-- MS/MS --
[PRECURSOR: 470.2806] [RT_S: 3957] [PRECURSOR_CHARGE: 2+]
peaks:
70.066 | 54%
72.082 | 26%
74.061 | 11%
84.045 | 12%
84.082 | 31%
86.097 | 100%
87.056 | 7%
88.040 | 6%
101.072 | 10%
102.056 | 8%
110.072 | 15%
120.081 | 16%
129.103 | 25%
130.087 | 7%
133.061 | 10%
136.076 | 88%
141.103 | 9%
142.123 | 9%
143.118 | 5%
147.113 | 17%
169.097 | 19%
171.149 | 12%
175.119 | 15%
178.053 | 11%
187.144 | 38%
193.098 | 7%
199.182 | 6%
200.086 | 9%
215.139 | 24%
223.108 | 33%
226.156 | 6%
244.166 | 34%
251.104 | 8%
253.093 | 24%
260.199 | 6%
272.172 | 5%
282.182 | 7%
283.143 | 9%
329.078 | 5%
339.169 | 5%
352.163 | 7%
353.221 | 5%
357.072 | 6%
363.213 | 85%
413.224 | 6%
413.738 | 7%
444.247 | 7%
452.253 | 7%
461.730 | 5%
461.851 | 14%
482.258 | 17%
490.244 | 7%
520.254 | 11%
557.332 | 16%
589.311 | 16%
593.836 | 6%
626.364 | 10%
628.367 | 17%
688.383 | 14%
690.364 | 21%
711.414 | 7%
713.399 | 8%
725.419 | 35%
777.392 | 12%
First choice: ITPAIAEPK
Confidence: firm
Theoretical neutral mass: 938.5437 Da; Mass error: +3.2 ppm; Matched intensity: 52%; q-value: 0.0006; Residues whose order the peaks leave open: A6-E7
Assigned peaks: 147.11 y1, 244.17 y2, 444.25 y4, 557.33 y5, 628.37 y6, 725.42 y7, 363.21 y7²⁺, 413.74 y8²⁺, 215.14 b2, 129.10 y1-H2O, 130.09 y1-NH3, 226.16 y2-H2O, 187.14 a2, 141.10 internal PA-CO, 169.10 internal PA, 282.18 internal PAI, 353.22 internal PAIA, 70.07 immonium P, 74.06 immonium T, 84.05 immonium E-H2O, 84.08 immonium K-NH3, 86.10 immonium L/I, 102.06 immonium E

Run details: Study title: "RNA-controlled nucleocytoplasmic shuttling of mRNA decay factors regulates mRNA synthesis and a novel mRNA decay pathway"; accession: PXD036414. Sample organism: Saccharomyces cerevisiae. The sample: treatment: anti-FLAG pull-down (bait Xrn1-FLAG); extract: SDS-PAGE in-gel tryptic digest. Protein digestion was performed with trypsin. Data were collected with HCD fragmentation on Q Exactive.